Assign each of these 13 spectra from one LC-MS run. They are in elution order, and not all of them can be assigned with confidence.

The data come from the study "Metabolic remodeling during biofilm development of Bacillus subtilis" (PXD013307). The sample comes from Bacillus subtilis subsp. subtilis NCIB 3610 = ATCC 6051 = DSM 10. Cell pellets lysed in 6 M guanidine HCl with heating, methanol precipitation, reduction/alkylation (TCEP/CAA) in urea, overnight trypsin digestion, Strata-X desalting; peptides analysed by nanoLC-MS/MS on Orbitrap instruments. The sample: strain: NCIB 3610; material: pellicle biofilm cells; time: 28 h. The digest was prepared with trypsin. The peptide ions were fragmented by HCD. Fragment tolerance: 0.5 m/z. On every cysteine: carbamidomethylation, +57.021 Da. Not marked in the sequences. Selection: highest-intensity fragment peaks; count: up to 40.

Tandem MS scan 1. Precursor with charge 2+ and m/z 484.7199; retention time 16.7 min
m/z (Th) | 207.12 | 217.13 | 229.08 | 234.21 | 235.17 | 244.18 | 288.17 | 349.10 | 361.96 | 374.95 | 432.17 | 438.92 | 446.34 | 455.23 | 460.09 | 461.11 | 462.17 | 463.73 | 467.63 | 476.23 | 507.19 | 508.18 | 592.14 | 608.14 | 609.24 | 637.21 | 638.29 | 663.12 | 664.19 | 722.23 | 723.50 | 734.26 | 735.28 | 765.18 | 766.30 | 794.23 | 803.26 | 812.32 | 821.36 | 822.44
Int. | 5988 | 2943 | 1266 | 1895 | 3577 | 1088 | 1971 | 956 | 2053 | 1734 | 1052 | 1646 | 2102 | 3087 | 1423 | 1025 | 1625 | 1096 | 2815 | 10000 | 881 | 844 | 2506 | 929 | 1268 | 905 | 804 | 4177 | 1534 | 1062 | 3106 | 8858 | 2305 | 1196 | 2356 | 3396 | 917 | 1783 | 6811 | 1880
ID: FSAADQDSK
ID confidence: 99%
Other contenders: none close
Matched intensity: 43%
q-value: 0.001
Matched peaks:
ion	m/z
y7	734.26
y8	821.36
a2	207.12
y6	663.12
b2	235.17
b2-H2O or y2-NH3	217.13
y5	592.14
b3-H2O	288.17
y2	234.21
y6 13C	664.19
y3	349.10

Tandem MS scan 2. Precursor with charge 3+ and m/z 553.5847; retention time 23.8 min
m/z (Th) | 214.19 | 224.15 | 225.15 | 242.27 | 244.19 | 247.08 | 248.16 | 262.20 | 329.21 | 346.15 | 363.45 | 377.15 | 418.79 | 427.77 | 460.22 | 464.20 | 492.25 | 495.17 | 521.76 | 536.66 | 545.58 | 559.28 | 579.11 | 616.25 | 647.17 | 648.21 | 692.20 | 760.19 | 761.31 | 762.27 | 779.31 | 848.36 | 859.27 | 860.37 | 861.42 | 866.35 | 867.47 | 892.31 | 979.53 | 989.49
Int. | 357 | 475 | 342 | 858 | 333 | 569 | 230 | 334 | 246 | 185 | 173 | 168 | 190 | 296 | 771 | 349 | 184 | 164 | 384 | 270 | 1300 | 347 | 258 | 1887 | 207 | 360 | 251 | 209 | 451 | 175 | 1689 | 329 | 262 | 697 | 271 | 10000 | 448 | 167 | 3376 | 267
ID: HGYHTEELLSDDSR
ID confidence: 90%
Other contenders: none close
Matched intensity: 8%
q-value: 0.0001
Matched peaks:
ion	m/z
y13^2+	761.31
y2	262.20
y2-H2O	244.19
b7^2+	427.77
y5	579.11
y6	692.20
y4	492.25
y3	377.15
b4	495.17

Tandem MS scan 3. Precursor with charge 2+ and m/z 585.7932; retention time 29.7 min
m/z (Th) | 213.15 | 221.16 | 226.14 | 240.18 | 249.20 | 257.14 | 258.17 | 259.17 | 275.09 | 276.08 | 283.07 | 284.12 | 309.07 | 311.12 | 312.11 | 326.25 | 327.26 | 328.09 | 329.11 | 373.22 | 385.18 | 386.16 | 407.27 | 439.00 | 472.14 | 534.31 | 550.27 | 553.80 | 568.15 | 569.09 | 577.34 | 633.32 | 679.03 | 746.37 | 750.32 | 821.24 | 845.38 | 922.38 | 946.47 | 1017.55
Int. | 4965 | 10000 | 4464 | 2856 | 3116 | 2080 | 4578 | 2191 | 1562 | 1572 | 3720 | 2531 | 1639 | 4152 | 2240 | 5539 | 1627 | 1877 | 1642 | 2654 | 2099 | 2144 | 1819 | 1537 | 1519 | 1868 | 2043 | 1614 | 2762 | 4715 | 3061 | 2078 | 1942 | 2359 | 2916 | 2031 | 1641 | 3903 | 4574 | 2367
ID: TFTAAEFQQK
ID confidence: 99%
Other contenders: none close
Matched intensity: 28%
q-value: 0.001
Matched peaks:
ion	m/z
a2	221.16
y8	922.38
b2	249.20
y6 or b7-H2O	750.32
y3-NH3	386.16
y3-H2O	385.18
y2-H2O	257.14
y4	550.27
y7	821.24
y2	275.09

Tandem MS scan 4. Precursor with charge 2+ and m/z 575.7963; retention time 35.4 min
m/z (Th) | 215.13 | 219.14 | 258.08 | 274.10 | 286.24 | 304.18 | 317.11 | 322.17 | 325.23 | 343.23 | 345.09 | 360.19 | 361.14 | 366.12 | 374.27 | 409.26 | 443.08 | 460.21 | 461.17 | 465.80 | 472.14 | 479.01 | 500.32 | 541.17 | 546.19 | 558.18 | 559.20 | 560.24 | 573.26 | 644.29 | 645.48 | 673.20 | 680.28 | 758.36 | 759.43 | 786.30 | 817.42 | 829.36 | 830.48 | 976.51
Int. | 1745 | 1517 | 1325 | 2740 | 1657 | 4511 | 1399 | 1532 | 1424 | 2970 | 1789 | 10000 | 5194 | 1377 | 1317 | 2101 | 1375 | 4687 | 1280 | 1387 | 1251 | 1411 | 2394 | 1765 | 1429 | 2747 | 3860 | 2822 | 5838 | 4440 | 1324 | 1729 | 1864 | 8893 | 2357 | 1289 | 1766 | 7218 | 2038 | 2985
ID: SSFANALVGER
ID confidence: 99%
Other contenders: none close
Matched intensity: 47%
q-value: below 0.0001
Matched peaks:
ion	m/z
y7	758.36
y8	829.36
y5	573.26
y4	460.21
y2	304.18
y6	644.29
y9	976.51
y3-H2O	343.23
y7 13C	759.43
y8 13C	830.48
b7-H2O	673.20
b3	322.17
y6 13C	645.48
y4 13C	461.17

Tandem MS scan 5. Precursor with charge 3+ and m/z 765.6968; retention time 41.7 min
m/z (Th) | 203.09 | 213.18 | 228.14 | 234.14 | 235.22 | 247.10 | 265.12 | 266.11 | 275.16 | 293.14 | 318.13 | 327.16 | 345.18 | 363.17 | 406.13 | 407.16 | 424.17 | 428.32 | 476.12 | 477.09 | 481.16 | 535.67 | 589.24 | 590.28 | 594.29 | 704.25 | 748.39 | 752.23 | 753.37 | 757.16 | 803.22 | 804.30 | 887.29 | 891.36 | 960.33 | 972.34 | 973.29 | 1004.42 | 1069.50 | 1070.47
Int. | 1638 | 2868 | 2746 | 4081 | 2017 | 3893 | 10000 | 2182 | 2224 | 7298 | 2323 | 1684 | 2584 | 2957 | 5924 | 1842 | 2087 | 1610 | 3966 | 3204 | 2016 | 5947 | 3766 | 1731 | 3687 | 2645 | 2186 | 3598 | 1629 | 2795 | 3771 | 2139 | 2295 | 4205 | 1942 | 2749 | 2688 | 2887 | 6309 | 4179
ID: EYMVSTKEEEPGYYLLESK
ID confidence: 99%
Other contenders: none close
Matched intensity: 58%
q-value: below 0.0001
Matched peaks:
ion	m/z
a2	265.12
b2	293.14
y9	1069.50
y9^2+	535.67
b3-H2O	406.13
y9 13C	1070.47
y2	234.14
y4	476.12
y5	589.24
y6	752.23
y3	363.17
y8	972.34
y3-H2O	345.18
y15^2+	887.29
b2-H2O	275.16
b3	424.17
b3-H2O 13C	407.16
y5 13C	590.28
y6 13C	753.37

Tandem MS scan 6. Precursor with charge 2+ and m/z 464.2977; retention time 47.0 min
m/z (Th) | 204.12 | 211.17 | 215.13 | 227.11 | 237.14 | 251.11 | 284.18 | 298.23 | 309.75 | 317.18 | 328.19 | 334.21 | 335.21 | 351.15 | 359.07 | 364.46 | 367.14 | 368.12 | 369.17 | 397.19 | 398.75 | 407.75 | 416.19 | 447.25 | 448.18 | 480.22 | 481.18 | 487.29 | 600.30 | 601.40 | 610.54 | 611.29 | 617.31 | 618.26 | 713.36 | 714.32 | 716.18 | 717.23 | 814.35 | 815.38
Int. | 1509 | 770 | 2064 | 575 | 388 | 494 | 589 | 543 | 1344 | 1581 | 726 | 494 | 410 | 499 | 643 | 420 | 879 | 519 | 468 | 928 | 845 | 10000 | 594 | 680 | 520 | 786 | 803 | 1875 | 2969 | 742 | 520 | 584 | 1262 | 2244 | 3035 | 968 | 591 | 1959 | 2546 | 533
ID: DVILAVIGK
ID confidence: 99%
Other contenders: none close
Matched intensity: 33%
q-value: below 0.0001
Matched peaks:
ion	m/z
y7	713.36
y6	600.30
b2	215.13
y5	487.29
y3	317.18
y2	204.12
y7 13C	714.32
y6 13C	601.40
b3	328.19
y4	416.19
b6	611.29

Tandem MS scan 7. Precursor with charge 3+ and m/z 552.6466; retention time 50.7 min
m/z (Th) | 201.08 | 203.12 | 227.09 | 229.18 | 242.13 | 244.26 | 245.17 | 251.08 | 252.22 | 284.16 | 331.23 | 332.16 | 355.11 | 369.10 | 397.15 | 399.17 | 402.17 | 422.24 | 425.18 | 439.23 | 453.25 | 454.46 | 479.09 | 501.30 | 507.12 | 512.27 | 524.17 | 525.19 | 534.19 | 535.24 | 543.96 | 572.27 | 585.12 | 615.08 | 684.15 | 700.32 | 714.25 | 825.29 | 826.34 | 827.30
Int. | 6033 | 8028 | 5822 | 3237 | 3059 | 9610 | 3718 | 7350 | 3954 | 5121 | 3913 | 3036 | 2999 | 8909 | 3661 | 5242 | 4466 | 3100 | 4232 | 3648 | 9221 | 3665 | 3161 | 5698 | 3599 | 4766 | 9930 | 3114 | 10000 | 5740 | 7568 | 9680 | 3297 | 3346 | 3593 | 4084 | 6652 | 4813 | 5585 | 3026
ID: IIGIDISDEQAVAALK
ID confidence: 99%
Other contenders: none close
Matched intensity: 24%
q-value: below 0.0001
Matched peaks:
ion	m/z
y6	572.27
b2	227.09
y5	501.30
b3	284.16
b5	512.27
y4	402.17
y7	700.32
y3	331.23
b4	397.15
y2-H2O	242.13

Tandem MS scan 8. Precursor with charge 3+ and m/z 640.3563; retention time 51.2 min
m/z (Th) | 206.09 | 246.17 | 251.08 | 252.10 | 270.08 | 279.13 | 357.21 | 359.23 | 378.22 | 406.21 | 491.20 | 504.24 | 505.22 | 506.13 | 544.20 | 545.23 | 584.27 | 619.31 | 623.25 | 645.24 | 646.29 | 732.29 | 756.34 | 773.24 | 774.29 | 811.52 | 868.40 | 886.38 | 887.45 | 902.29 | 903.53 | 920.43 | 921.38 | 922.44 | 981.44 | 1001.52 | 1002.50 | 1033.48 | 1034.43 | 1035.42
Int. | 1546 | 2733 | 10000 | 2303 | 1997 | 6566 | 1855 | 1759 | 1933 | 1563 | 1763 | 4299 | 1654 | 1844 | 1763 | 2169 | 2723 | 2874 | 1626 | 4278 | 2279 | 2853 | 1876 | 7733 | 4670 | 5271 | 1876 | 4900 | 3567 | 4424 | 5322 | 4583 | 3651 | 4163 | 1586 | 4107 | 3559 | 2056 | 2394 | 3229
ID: HGLPVPDGFIIQTNALAR
ID confidence: 90%
Other contenders: none close
Matched intensity: 37%
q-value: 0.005
Matched peaks:
ion	m/z
y7 or b8	773.24
y8	886.38
b9	920.43
b5	504.24
y6	645.24
y8 13C	887.45
y2	246.17
y6 13C	646.29
b10	1033.48
y7-NH3	756.34
y8-H2O	868.40
y9-H2O^2+	491.20
y5	544.20
y3	359.23
b5 13C	505.22
y9-H2O	981.44

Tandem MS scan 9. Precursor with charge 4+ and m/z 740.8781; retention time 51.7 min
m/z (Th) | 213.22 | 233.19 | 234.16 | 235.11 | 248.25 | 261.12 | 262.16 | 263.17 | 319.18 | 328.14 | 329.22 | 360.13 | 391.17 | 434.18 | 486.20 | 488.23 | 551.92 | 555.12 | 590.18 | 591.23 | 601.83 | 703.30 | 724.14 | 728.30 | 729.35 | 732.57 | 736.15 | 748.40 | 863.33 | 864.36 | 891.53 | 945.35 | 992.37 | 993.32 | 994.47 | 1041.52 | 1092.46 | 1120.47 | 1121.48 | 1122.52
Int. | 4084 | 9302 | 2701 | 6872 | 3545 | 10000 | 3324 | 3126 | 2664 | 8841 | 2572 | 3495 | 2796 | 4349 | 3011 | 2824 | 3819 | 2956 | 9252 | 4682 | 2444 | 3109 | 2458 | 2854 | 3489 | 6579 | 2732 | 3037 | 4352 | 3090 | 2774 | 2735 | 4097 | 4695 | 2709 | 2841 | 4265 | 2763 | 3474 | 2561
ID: VLDIGAGAGHTALAFSPYVQECIGVDATK
ID confidence: 90%
Other contenders: none close
Matched intensity: 36%
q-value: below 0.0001
Matched peaks:
ion	m/z
y6	590.18
b3	328.14
y6 13C	591.23
y8	863.33
y4	434.18
y9	992.37
b2	213.22
y2	248.25
y7	703.30
y8 13C	864.36
b10	891.53
y10	1120.47
y3	319.18

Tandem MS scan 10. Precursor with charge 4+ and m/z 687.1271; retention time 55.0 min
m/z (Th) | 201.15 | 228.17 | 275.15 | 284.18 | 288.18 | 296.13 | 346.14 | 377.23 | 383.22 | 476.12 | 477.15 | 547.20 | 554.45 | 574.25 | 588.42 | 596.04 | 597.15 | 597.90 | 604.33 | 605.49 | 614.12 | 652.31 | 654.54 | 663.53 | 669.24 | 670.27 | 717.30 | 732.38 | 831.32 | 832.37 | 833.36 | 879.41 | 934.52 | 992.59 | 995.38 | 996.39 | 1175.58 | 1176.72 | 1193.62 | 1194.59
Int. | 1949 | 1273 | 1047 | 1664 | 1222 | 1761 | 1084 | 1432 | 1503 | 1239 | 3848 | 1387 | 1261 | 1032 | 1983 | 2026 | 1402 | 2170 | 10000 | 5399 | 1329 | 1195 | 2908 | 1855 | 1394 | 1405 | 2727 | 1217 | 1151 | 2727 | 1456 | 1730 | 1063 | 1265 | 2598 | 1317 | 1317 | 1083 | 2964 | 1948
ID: LSLMVRPQLSTVVQPTYDIGAVAMR
ID confidence: 90%
Other contenders: none close
Matched intensity: 56%
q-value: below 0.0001
Matched peaks:
ion	m/z
y6	604.33
y11	1193.62
b12-H2O^2+	654.54
y7	717.30
y8	832.37
y9	995.38
b2	201.15
y11 13C	1194.59
b12^2+	663.53
b3-H2O	296.13
y8 13C	833.36
y3	377.23
y5	547.20
b11^2+	614.12
y9 13C	996.39
y11-H2O	1175.58
y4	476.12
y2-H2O	288.18
y12-H2O^2+	652.31
y11-H2O 13C	1176.72

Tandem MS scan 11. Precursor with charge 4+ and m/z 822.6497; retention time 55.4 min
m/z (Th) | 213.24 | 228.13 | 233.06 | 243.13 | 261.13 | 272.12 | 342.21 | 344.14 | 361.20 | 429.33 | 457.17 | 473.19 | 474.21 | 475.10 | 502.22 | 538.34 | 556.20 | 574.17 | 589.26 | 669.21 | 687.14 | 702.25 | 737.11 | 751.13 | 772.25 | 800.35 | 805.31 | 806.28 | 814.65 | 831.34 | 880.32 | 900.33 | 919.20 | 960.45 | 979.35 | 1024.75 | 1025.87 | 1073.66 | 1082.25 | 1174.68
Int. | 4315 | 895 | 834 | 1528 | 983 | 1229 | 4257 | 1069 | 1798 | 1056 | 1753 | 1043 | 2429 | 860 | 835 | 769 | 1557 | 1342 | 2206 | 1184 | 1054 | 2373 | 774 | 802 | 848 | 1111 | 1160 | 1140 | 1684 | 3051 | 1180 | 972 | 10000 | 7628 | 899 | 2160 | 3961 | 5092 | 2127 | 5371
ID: WLEEELVQVNPDPESREEEQFSDLLTR
ID confidence: 90%
Other contenders: none close
Matched intensity: 16%
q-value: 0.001
Matched peaks:
ion	m/z
b17^2+	1025.87
y17^2+	1024.75
a2	272.12
y13^2+	805.31
b6	800.35
b3	429.33
b5	687.14
y8	979.35
y4	502.22

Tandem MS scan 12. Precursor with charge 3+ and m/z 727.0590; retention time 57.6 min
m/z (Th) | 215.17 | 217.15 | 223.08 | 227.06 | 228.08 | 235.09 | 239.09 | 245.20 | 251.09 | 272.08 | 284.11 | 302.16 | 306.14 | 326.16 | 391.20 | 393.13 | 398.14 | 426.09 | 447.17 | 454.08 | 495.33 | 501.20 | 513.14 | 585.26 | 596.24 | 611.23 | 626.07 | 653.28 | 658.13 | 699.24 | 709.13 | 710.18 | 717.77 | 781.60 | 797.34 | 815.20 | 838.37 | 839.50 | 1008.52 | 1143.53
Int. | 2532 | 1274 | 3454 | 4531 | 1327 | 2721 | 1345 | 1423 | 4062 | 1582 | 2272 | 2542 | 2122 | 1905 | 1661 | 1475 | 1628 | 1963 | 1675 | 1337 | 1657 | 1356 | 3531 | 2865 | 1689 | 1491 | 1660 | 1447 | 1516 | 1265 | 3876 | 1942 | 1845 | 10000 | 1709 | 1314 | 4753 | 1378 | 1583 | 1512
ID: SFAVGGVPPEVMGIGPVEAIPR
ID confidence: 90%
Other contenders: none close
Matched intensity: 34%
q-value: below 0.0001
Matched peaks:
ion	m/z
y15^2+	781.60
y8	838.37
y5	585.26
b2	235.09
b3	306.14
y7^2+	391.20
y10	1008.52
y2	272.08
y8 13C	839.50
b6-H2O	501.20
b2-H2O	217.15

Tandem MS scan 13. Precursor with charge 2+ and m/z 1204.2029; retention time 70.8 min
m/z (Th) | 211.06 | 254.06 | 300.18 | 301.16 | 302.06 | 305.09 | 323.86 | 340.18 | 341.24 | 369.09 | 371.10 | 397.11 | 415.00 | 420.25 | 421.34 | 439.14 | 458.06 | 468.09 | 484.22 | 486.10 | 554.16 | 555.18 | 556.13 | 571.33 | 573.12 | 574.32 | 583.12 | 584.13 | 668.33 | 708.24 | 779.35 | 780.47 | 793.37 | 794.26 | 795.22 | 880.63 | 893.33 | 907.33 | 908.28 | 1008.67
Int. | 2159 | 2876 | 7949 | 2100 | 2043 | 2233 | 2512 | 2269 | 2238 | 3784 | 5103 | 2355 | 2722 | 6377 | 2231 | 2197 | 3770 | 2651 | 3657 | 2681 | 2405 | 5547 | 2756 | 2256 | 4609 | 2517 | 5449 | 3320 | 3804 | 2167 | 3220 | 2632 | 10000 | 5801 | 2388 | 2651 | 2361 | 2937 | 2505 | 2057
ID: LAPTTAIHGVLVDIYGVGVLITGK
ID confidence: 60%
Other contenders: none close
Matched peaks:
ion	m/z
b6	555.18
b7	668.33
b5	484.22
a3	254.06
b6 13C	556.13
y3	305.09